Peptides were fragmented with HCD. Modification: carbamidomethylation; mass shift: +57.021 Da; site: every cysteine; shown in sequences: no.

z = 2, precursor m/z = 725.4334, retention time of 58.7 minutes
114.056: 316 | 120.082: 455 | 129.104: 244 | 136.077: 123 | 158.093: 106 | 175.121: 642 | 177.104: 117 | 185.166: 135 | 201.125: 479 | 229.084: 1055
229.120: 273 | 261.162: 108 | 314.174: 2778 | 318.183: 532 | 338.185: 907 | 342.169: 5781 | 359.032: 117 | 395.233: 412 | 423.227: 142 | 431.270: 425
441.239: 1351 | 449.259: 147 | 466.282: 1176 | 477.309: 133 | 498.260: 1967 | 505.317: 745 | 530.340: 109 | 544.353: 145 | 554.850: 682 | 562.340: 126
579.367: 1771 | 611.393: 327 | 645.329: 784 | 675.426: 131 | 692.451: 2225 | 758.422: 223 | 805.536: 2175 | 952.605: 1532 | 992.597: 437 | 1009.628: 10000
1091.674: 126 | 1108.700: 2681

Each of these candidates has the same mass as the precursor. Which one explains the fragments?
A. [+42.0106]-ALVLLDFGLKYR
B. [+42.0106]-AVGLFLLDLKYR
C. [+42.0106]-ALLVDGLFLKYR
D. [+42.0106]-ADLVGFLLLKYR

Select D ([+42.0106]-ADLVGFLLLKYR). Matched fragment ions of the b and y series: 5 for A, 5 for B, 5 for C and 19 for D.

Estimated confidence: 99%
Explained peaks:
- 114.056: b_1
- 120.082: immonium F
- 136.077: immonium Y
- 158.093: y_1-NH3
- 175.121: y_1
- 201.125: int(DL-CO)
- 229.084: b_2
- 229.120: int(DL)
- 261.162: int(FL)
- 314.174: a_3
- 318.183: int(GFL)
- 338.185: y_2
- 342.169: b_3
- 423.227: b_4-H2O
- 431.270: int(GFLL)
- 441.239: b_4
- 449.259: y_3-NH3
- 466.282: y_3
- 498.260: b_5
- 505.317: y_8^2
- 554.850: y_9^2
- 562.340: y_4-NH3
- 579.367: y_4
- 611.393: y_10^2
- 645.329: b_6
- 675.426: y_5-NH3
- 692.451: y_5
- 758.422: b_7
- 805.536: y_6
- 952.605: y_7
- 992.597: y_8-NH3
- 1009.628: y_8
- 1091.674: y_9-NH3
- 1108.700: y_9